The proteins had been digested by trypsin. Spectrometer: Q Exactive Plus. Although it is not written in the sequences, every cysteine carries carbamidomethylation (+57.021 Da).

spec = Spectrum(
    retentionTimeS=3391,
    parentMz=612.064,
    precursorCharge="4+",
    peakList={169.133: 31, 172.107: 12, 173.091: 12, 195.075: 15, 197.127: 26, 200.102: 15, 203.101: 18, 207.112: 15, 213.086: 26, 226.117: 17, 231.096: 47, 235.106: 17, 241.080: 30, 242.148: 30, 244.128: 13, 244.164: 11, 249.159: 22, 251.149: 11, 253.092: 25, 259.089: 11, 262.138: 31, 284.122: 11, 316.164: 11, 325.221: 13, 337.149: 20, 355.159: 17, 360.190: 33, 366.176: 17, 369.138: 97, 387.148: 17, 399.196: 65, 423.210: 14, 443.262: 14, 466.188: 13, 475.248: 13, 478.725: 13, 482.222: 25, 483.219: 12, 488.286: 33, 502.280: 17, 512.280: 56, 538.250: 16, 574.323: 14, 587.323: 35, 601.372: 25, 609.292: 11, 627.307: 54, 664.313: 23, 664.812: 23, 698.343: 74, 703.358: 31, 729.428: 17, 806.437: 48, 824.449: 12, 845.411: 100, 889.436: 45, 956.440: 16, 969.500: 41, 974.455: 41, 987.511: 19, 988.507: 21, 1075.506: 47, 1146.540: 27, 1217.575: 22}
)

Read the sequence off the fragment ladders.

Charge 4+ and m/z 612.064 put the neutral mass of the precursor at 2444.227 Da.

y series, read from the C-terminus, starting from water plus a proton (19.018):
y2 262.138: +243.120 = tentatively D + K, or G + W, or R + S, order unknown
y3 399.196: +137.058 = H
y4 512.280: +113.084 = L/I
y5 627.307: +115.027 = D
y6 698.343: +71.036 = A
y7 845.411: +147.068 = F
y8 974.455: +129.044 = E
y9 1075.506: +101.051 = T
y10 1146.540: +71.034 = A
y11 1217.575: +71.035 = A
From the last y ion up to MH+: 1227.66 = unidentified residues

The b ladder begins at 1.007 (a proton) and is read from the N-terminus:
b2 259.089: +258.082 = perhaps E + E
b3 387.148: +128.059 = Q
b ion 824.449: +437.301 = unidentified residues
b ion 987.511: +163.062 = Y

The complement of y 1217.575 lies 241.16 from b 987.511: tentatively L/I + Q, order unknown

Putting the steps together: <258.082>Q<437.301>Y<241.16>AATEFADLH<243.120>. This is not a full sequence. L = Leu or Ile.

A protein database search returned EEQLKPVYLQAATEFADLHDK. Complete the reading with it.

258.082: EE, 258.085 by calculation
437.301: LKPV, 437.300 by calculation
241.16: LQ, 241.143 by calculation
243.120: DK, 243.122 by calculation
Total: 2444.222 Da calculated, 2444.227 Da from the precursor.

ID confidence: very strong
Identified fragments: y2 at 262.14, y3 at 399.20, y3(2+) at 200.10, y4 at 512.28, y5 at 627.31, y6 at 698.34, y7 at 845.41, y7(2+) at 423.21, y8 at 974.46, y9 at 1075.51, y9(2+) at 538.25, y10 at 1146.54, y11 at 1217.58, y11(2+) at 609.29, b2 at 259.09, b3 at 387.15, b7 at 824.45, b8 at 987.51, y2-18 at 244.13, y8-18 at 956.44, y8-18(2+) at 478.73, y12-18(2+) at 664.31, y12-17(2+) at 664.81, b2-18 at 241.08, b3-18 at 369.14, b4-18 at 482.22, b7-18 at 806.44, b8-18 at 969.50, a2 at 231.10, internal PV-28 at 169.13, internal AT at 173.09, internal PV at 197.13, internal QL at 242.15, internal LH at 251.15, internal HD at 253.09, internal KPV at 325.22, internal PVY at 360.19, internal DLH at 366.18, internal KPVY at 488.29, b8 M+1 at 988.51